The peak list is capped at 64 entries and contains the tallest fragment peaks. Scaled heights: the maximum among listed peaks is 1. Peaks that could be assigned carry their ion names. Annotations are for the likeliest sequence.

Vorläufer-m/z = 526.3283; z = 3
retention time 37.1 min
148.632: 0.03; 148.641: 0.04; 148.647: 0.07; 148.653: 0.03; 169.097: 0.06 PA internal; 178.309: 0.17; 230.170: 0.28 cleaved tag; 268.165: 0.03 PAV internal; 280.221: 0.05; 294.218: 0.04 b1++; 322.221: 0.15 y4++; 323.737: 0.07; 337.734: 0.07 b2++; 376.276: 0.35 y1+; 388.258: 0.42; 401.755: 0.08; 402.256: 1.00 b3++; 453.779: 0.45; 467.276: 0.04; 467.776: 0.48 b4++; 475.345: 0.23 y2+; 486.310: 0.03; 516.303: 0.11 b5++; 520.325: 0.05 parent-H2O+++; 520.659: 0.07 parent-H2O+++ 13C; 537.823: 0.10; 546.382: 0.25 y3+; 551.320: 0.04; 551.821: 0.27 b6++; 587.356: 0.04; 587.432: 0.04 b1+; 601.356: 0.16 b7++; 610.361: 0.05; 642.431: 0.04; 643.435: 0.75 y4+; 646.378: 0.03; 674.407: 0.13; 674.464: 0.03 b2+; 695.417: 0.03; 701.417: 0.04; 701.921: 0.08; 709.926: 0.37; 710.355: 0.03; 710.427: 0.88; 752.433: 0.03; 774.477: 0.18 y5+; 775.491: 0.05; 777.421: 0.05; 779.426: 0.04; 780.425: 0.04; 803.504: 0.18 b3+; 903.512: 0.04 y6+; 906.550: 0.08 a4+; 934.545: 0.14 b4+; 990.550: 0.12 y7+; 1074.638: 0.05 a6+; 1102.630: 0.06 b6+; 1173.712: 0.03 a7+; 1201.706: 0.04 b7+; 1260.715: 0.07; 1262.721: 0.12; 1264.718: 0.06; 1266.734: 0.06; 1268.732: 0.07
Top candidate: [+229.1629]-K[+229.1629]SEMPAVK[+229.1629]
Confidence: very high, 99%
Other possibilities: none found
Modified residues: a TMT 6/10/11-plex tag on the N-terminus, a TMT 6/10/11-plex tag on K1 and a TMT 6/10/11-plex tag on K8
Elemental formula: C62[13C]12H128N13[15N]3O18S
Calculated mass: 1575.9627 Da
Precursor mass error: +0.2 ppm
Intensity explained: 58%
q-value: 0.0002
Stretches of unproven order: none

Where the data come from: The sample material stems from Arabidopsis thaliana. The study asks how the phytochromobilin synthase gene HY2 takes part in the salt stress response of Arabidopsis. Seedlings of wild type (Col-4) and the hy2 mutant were treated with 200 mM NaCl or water (mock) for 5 h. Proteins were compared by TMT6-labelled quantitative proteomics with peptide pre-fractionation. Sample details: strain: Col-4; material: seedlings; genotype: wild type; medium: half-strength Murashige and Skoog, 1% sucrose, agar; fraction: 5. The protein sample was treated with trypsin for digestion. The measurements used Orbitrap Fusion Lumos as the mass spectrometer and HCD for fragmentation.